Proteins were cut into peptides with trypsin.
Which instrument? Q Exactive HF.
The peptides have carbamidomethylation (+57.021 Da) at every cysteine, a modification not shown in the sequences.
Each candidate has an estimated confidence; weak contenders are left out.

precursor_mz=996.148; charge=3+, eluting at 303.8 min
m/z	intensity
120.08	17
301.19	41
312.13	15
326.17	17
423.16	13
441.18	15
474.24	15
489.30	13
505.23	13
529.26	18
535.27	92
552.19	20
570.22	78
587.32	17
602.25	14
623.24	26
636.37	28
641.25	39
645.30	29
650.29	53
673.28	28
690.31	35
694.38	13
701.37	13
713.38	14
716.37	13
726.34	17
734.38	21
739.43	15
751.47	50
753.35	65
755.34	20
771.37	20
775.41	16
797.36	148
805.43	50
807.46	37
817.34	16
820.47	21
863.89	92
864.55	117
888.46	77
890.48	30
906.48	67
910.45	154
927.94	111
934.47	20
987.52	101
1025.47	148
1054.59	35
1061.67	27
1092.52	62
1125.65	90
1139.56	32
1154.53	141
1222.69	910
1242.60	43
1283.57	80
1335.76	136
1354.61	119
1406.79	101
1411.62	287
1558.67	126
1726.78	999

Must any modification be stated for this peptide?
No reportable modification.

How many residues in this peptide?
26 residues in total.

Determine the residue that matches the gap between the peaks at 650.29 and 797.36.
The difference is 147.07, which corresponds to phenylalanine (F), residue mass 147.07.

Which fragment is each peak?
535.27 y4, 650.29 y5 +D, 797.36 y6 +F, 910.45 y7 +L, 1025.47 y8 +D, 1154.53 y9 +E, 1283.57 y10 +E, 1354.61 y11 +A, 1411.62 y12 +G, 1558.67 y13 +F, 1726.78 y15 +PA, 863.89 y15(2+), 927.94 y16(2+) +K, 1092.52 y19(2+) +TEV, 505.23 b4, 690.31 b6 +NA, 602.25 b5-NH3, 673.28 b6-NH3, 120.08 imm. F

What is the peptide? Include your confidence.
  LDFENALTEVKPAFGAEEDLFDSCLR (0.99)
Probable second peptide in the scan: QNSQEALPAFSALFATVAK (2+), giving 489.30 y5, 636.37 y6, 1054.59 y10, 1222.69 y12, 1335.76 y13